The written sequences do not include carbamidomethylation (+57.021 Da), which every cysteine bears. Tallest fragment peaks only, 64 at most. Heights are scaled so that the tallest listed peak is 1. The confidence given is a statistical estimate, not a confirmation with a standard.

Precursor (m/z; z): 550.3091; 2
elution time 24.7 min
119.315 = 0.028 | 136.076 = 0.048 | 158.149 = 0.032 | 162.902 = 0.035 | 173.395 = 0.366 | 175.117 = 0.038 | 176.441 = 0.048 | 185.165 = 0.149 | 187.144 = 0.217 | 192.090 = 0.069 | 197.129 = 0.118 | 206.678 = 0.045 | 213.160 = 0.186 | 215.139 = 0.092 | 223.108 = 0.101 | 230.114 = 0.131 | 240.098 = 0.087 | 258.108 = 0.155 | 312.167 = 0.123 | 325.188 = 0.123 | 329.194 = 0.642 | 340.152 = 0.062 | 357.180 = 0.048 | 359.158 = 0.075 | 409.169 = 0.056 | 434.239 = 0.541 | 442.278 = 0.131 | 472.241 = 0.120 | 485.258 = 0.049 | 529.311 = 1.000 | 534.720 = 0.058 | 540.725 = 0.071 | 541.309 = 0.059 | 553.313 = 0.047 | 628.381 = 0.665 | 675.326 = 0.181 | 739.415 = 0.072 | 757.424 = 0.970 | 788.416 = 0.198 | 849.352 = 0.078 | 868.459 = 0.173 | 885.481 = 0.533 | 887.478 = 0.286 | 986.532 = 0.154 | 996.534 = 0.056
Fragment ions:
529.311  y5+
757.424  y7+
628.381  y6+
329.194  y3+
434.239  y8-H2O++
885.481  y8+
187.144  a2+
868.459  y8-NH3+
258.108  internal-QE
986.532  y9+
442.278  y4+
230.114  internal-TQ
325.188  b3-H2O+
312.167  y3-NH3+
472.241  b4+
197.129  b2-H2O+
215.139  b2+
240.098  internal-QE-H2O
359.158  internal-TQE
739.415  y7-H2O+
541.309  precursor-H2O++
485.258  y9-NH3++
357.180  internal-QEV
175.117  y1+
What it could be:
1. LTQEVSLPGR (near certain)
Modifications: none
Formula: C47H82N14O16
Monoisotopic mass: 1098.6033 Da
Explained intensity: 74%
Bonds covered: 8 of 9
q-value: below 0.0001
From protein: Ribonuclease G (rng, A0A0D8FY37)
Location: 217-226
Species: Ferrimicrobium acidiphilum
Residues the ladder does not order: P8-G9

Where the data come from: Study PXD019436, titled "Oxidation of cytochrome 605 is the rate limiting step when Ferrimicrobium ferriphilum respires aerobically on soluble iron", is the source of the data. organism=Ferrimicrobium acidiphilum DSM 19497. Experimental condition: run type: fraction series; strain: DSM 19497; material: cells; fraction: basic reverse phase fraction 01. Proteolytic enzyme: trypsin. Precursors were fragmented using HCD; instrument: Orbitrap Fusion.